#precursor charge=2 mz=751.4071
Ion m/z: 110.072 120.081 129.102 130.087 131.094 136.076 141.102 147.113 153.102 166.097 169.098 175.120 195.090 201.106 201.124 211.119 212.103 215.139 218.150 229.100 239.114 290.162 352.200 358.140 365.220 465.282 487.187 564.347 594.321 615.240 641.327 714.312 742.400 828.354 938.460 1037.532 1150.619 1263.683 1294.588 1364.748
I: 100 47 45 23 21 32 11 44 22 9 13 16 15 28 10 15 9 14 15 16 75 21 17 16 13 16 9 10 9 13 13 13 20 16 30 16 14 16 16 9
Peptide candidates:
  HTLLVGESATQFAK 99%
Modifications: none
Elemental formula: C67H108N18O21
Theoretical neutral mass: 1500.7936 Da
Precursor mass error: +4.0 ppm
Share of listed intensity explained: 64%
Bond coverage: 9 of 13
From protein: Putative N(4)-(beta-N-acetylglucosaminyl)-L-asparaginase (R04B3.2, Q21697)
Measured neutral mass: 1500.800 Da
Residues the ladder does not order: G6-A9, T10-Q11
Peak assignments: 110.07 = imm. H; 239.11 = b2; 120.08 = imm. F; 129.10 = y1-H2O; 147.11 = y1; 938.46 = y9; 130.09 = y1-NH3; 742.40 = precursor-H2O++; 352.20 = b3; 1037.53 = y10; 465.28 = b4; 1263.68 = y12; 218.15 = y2; 211.12 = a2; 1150.62 = y11; 215.14 = internal-TL; 365.22 = y3; 201.12 = y2-NH3; 564.35 = b5; 1364.75 = y13; 594.32 = y5

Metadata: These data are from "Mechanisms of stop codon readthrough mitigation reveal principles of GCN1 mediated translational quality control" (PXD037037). The study covers Caenorhabditis elegans and Homo sapiens. Digestion was done with trypsin. How were the spectra acquired? On Q Exactive HF, using HCD.